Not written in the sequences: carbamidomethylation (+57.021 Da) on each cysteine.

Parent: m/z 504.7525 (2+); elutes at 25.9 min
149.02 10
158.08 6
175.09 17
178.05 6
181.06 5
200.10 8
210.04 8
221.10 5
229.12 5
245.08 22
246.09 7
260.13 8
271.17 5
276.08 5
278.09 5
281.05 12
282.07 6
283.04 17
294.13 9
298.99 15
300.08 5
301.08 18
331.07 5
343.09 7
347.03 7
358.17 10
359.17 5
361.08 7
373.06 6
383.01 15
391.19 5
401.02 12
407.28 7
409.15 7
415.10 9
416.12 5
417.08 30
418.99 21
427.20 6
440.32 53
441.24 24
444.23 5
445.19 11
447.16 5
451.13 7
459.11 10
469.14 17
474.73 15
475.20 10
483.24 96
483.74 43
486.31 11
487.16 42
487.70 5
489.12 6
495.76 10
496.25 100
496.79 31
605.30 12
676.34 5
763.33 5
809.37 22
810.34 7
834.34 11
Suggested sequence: [+43.0058]-RGFSANSAR, moderate
Observed mass: 1007.490 Da
Fragment annotation: 175.09 [y(1)] | 447.16 [y(4)] | 605.30 [y(6)] | 809.37 [y(8)] | 200.10 [b(1)] | 676.34 [b(6)] | 763.33 [b(7)] | 834.34 [b(8)] | 158.08 [y(1)-NH3] | 495.76 [precursor-H2O(2+)] | 810.34 [y(8) iso1]

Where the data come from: Sample from Homo sapiens. The protein sample was treated with trypsin for digestion. Fragmentation: HCD; instrument: Orbitrap Fusion Lumos. MS2 resolution: low (0.5 m/z tolerance).